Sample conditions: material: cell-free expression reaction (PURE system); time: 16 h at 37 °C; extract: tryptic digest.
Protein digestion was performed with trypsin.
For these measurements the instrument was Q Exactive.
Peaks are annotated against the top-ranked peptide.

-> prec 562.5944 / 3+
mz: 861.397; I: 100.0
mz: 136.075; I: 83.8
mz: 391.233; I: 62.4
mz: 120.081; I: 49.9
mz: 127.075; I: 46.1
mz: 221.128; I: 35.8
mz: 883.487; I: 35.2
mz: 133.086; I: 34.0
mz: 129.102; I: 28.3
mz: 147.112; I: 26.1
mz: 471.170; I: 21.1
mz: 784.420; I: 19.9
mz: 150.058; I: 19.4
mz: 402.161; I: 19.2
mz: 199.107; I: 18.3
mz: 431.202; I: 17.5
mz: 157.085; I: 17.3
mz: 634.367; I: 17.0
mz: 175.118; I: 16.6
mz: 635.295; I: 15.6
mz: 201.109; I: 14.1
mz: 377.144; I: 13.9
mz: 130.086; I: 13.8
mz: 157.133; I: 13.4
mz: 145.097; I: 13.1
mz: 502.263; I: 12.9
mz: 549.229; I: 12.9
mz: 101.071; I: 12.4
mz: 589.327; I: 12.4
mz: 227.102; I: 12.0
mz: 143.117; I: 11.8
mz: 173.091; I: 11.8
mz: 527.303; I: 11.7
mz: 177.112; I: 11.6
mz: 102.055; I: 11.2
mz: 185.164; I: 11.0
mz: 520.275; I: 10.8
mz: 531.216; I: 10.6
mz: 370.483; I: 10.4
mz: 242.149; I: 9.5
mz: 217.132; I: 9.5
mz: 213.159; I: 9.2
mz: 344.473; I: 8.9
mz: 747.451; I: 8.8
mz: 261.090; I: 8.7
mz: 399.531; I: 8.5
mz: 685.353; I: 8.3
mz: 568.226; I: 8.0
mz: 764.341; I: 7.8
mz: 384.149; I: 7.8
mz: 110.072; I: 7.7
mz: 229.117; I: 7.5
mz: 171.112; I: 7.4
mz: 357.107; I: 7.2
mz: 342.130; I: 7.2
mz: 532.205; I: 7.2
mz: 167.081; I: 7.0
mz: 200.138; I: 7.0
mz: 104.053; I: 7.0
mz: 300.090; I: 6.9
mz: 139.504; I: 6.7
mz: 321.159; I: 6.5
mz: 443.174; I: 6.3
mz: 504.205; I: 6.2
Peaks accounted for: y1 +K at 147.112, y3 +PF at 391.233, y4 +E at 520.275, y6 +ED at 764.341, y7 +P at 861.397, y7^2 at 431.202, b2 +TA at 173.091, b4 +ND at 402.161, b5 +F at 549.229, y1-H2O at 129.102, y1-NH3 at 130.086, y4-H2O at 502.263, b4-H2O at 384.149, b5-H2O at 531.216, b5-NH3 at 532.205, a2 at 145.097, internal-PE-CO at 199.107, internal-PE at 227.102, internal-PED at 342.130, internal-NDF at 377.144, internal-PEDE at 471.170, internal-PEDEP at 568.226, E immonium at 102.055, F immonium at 120.081, Y immonium at 136.075
Shortlist:
* TANDFYIPEDEPFK 99%
Modified residues: none; Elemental formula: C78H108N16O26; Error: -0.4 ppm; Matched intensity: 53%; Bonds covered: 8 of 13; Protein: CDP-diacylglycerol--serine O-phosphatidyltransferase PssA (pssA, P23830); Location: 302-315; Observed mass: 1684.761 Da; Order taken from the database: T1-A2, N3-D4, Y6-I7, E9-D10, P12-F13